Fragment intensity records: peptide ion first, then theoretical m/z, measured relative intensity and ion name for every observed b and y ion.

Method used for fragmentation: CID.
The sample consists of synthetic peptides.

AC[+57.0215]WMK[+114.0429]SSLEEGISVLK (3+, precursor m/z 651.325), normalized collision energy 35
[232.0750, 16] "b2"
[260.1969, 7] "y2"
[359.2653, 6] "y3"
[373.2263, 2] "y7²⁺"
[396.1700, 2] "b5²⁺"
[418.1544, 17] "b3"
[437.7477, 4] "y8²⁺"
[439.6860, 1] "b6²⁺"
[446.2973, 28] "y4"
[483.2020, 2] "b7²⁺"
[494.2897, 9] "y9²⁺"
[537.8057, 6] "y10²⁺"
[539.7441, 15] "b8²⁺"
[549.1948, 15] "b4"
[559.3813, 12] "y5"
[581.3217, 11] "y11²⁺"
[604.2654, 21] "b9²⁺"
[616.4028, 53] "y6"
[668.7867, 14] "b10²⁺"
[697.2974, 7] "b11²⁺"
[702.3907, 28] "y12²⁺"
[745.4454, 45] "y7"
[753.8394, 7] "b12²⁺"
[767.9109, 24] "y13²⁺"
[791.3327, 25] "b5"
[797.3554, 9] "b13²⁺"
[846.8896, 7] "b14²⁺"
[860.9506, 100] "y14²⁺"
[874.4880, 45] "y8"
[878.3647, 6] "b6"
[903.4317, 20] "b15²⁺"
[940.9659, 1] "y15²⁺"
[965.3968, 6] "b7"
[987.5721, 9] "y9"
[1074.6041, 3] "y10"
[1078.4808, 6] "b8"
[1161.6361, 3] "y11"
[1207.5234, 2] "b9"

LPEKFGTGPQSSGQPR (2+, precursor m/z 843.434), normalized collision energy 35
[272.1717, 7] "y2"
[340.1867, 5] "b3"
[457.2518, 7] "y4"
[468.2816, 17] "b4"
[528.2797, 3] "b10²⁺"
[544.2838, 8] "y5"
[609.7968, 2] "y12²⁺"
[615.3501, 17] "b5"
[631.3158, 12] "y6"
[672.3715, 9] "b6"
[673.8442, 66] "y13²⁺"
[738.3655, 20] "y14²⁺"
[756.3781, 1] "b15²⁺"
[759.3744, 1] "y7"
[773.4192, 21] "b7"
[786.8919, 48] "y15²⁺"
[830.4407, 12] "b8"
[856.4272, 29] "y8"
[913.4486, 59] "y9"
[1014.4963, 25] "y10"
[1055.5520, 7] "b10"
[1071.5178, 100] "y11"
[1142.5841, 6] "b11"
[1218.5862, 84] "y12"
[1229.6161, 5] "b12"
[1286.6376, 3] "b13"
[1346.6812, 9] "y13"
[1414.6962, 17] "b14"
[1475.7238, 8] "y14"

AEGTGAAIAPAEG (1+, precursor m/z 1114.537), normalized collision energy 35
[373.1718, 7] "y4"
[444.2089, 20] "y5"
[557.2930, 6] "y6"
[558.2518, 6] "b7"
[628.3301, 7] "y7"
[671.3359, 28] "b8"
[742.3730, 100] "b9"
[756.3887, 4] "y9"
[839.4258, 6] "b10"
[910.4629, 19] "b11"
[914.4578, 15] "y11"
[1039.5055, 54] "b12"
[1043.5004, 6] "y12"

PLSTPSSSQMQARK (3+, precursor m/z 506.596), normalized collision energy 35
[187.6292, 1] "y3²⁺"
[211.1441, 7] "b2"
[298.1761, 2] "b3"
[374.2510, 2] "y3"
[381.2080, 2] "y6²⁺"
[399.2238, 1] "b4"
[560.2824, 13] "y10²⁺"
[610.8062, 6] "y11²⁺"
[633.3501, 2] "y5"
[654.3223, 100] "y12²⁺"
[686.3379, 2] "b13²⁺"
[710.8643, 20] "y13²⁺"

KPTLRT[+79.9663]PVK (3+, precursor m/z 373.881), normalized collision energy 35
[147.1128, 14] "y1"
[226.1550, 4] "b2"
[246.1812, 1] "y2"
[340.6782, 27] "y5²⁺"
[343.2340, 61] "y3"
[389.2046, 20] "b6²⁺"
[440.2867, 2] "b4"
[447.7440, 42] "y7²⁺"
[487.2652, 22] "b8²⁺"
[496.2704, 100] "y8²⁺"
[524.2480, 14] "y4"

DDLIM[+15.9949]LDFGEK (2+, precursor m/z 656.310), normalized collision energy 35
[231.0612, 2] "b2"
[276.1554, 2] "y2"
[298.1397, 2] "y5²⁺"
[333.1768, 8] "y3"
[344.1452, 33] "b3"
[428.1995, 2] "y7²⁺"
[457.2293, 21] "b4"
[480.2453, 14] "y4"
[484.7415, 23] "y8²⁺"
[541.2836, 26] "y9²⁺"
[595.2722, 24] "y5"
[598.7970, 3] "y10²⁺"
[604.2647, 19] "b5"
[708.3563, 33] "y6"
[717.3488, 13] "b6"
[832.3757, 8] "b7"
[855.3917, 100] "y7"
[968.4758, 35] "y8"
[979.4441, 10] "b8"
[1036.4656, 4] "b9"
[1081.5598, 4] "y9"
[1165.5082, 12] "b10"

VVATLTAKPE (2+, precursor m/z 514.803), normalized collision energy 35
[199.1441, 20] "b2"
[245.1132, 89] "y2"
[270.1812, 11] "b3"
[371.2289, 16] "b4"
[373.2082, 28] "y3"
[392.7500, 1] "b8²⁺"
[415.7346, 7] "y8²⁺"
[441.2764, 12] "b9²⁺"
[444.2453, 40] "y4"
[465.2687, 2] "y9²⁺"
[484.3130, 52] "b5"
[545.2930, 100] "y5"
[585.3607, 16] "b6"
[656.3978, 41] "b7"
[658.3770, 34] "y6"
[759.4247, 29] "y7"
[784.4927, 98] "b8"
[830.4618, 75] "y8"
[929.5302, 1] "y9"

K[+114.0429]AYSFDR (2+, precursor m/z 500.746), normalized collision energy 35
[175.1190, 12] "y1"
[290.1459, 5] "y2"
[314.1823, 28] "b2"
[437.2143, 10] "y3"
[477.2456, 29] "b3"
[524.2463, 40] "y4"
[564.2776, 5] "b4"
[687.3097, 100] "y5"
[711.3461, 4] "b5"
[758.3468, 14] "y6"
[826.3730, 13] "b6"

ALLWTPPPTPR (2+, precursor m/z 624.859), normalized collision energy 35
[272.1717, 4] "y2"
[298.2125, 6] "b3"
[332.6925, 6] "y6²⁺"
[470.2722, 1] "y4"
[476.2560, 2] "y8²⁺"
[484.2918, 13] "b4"
[532.7980, 6] "y9²⁺"
[567.3250, 25] "y5"
[585.3395, 41] "b5"
[664.3777, 100] "y6"
[682.3923, 2] "b6"
[765.4254, 37] "y7"
[951.5047, 13] "y8"
[977.5455, 3] "b9"
[1064.5887, 1] "y9"

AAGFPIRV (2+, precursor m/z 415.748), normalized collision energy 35
[143.0815, 6] "b2"
[200.1030, 4] "b3"
[242.6657, 4] "y4²⁺"
[274.1874, 1] "y2"
[316.2000, 2] "y5²⁺"
[344.7107, 5] "y6²⁺"
[347.1714, 52] "b4"
[357.2083, 4] "b7²⁺"
[380.2292, 2] "y7²⁺"
[387.2714, 2] "y3"
[484.3242, 100] "y4"
[631.3926, 3] "y5"
[688.4141, 26] "y6"

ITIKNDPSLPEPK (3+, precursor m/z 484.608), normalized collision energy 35
[147.1128, 1] "y1"
[215.1390, 9] "b2"
[235.6341, 9] "y4²⁺"
[244.1656, 16] "y2"
[285.6841, 2] "b5²⁺"
[292.1761, 5] "y5²⁺"
[343.1976, 14] "b6²⁺"
[373.2082, 1] "y3"
[384.2185, 57] "y7²⁺"
[391.7240, 10] "b7²⁺"
[435.2400, 13] "b8²⁺"
[441.7320, 8] "y8²⁺"
[456.3181, 13] "b4"
[470.2609, 100] "y4"
[491.7820, 6] "b9²⁺"
[498.7535, 2] "y9²⁺"
[540.3084, 2] "b10²⁺"
[562.8010, 1] "y10²⁺"
[570.3610, 5] "b5"
[583.3450, 14] "y5"
[604.8297, 10] "b11²⁺"
[619.3430, 2] "y11²⁺"
[653.3561, 15] "b12²⁺"
[669.8668, 8] "y12²⁺"
[670.3770, 11] "y6"
[685.3879, 32] "b6"
[767.4298, 9] "y7"
[869.4727, 7] "b8"
[882.4567, 1] "y8"
[982.5568, 3] "b9"

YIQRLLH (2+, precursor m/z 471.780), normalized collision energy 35
[156.0768, 40] "y1"
[269.1608, 7] "y2"
[269.6766, 1] "y4²⁺"
[277.1547, 7] "b2"
[333.7059, 8] "y5²⁺"
[337.7029, 1] "b5²⁺"
[382.2449, 3] "y3"
[390.2480, 10] "y6²⁺"
[405.2133, 4] "b3"
[538.3460, 11] "y4"
[561.3143, 6] "b4"
[666.4045, 56] "y5"
[674.3984, 12] "b5"
[779.4886, 3] "y6"
[787.4825, 100] "b6"

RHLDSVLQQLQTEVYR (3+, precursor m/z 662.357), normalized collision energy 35
[204.1293, 2] "b3²⁺"
[294.1673, 1] "b2"
[338.1823, 16] "y2"
[354.6930, 3] "b6²⁺"
[398.2034, 3] "y6²⁺"
[407.2514, 3] "b3"
[411.2350, 11] "b7²⁺"
[437.2507, 20] "y3"
[454.7455, 5] "y7²⁺"
[475.2643, 27] "b8²⁺"
[518.7747, 7] "y8²⁺"
[522.2783, 5] "b4"
[539.2936, 72] "b9²⁺"
[566.2933, 23] "y4"
[582.8040, 14] "y9²⁺"
[595.8356, 100] "b10²⁺"
[609.3104, 4] "b5"
[639.3461, 14] "y10²⁺"
[667.3409, 19] "y5"
[688.8802, 2] "y11²⁺"
[708.3787, 25] "b6"
[710.3888, 18] "b12²⁺"
[732.3963, 2] "y12²⁺"
[774.9101, 17] "b13²⁺"
[789.9097, 1] "y13²⁺"
[795.3995, 62] "y6"
[821.4628, 25] "b7"
[824.4443, 19] "b14²⁺"
[846.4518, 2] "y14²⁺"
[905.9760, 27] "b15²⁺"
[908.4836, 26] "y7"
[949.5214, 15] "b8"
[1036.5422, 17] "y8"
[1077.5800, 7] "b9"
[1164.6007, 6] "y9"
[1190.6641, 5] "b10"